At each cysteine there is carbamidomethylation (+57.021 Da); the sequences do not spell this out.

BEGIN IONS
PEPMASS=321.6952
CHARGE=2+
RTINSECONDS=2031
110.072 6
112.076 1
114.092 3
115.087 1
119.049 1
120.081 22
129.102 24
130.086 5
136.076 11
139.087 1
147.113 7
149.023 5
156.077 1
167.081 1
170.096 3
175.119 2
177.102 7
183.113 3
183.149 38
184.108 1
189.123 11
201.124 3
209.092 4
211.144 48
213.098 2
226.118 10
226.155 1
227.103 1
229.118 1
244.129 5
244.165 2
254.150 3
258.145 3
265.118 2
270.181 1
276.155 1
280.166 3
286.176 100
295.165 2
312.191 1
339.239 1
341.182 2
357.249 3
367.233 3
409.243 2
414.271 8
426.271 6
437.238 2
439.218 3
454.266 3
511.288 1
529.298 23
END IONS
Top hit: unassigned
Neutral mass: 641.376 Da

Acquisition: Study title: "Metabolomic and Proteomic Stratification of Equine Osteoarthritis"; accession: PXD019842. The biological source of the sample is Equus caballus. Recorded for this sample: material: synovial fluid; extract: ProteoMiner depleted. The enzyme used for digestion was trypsin. Run on Q Exactive.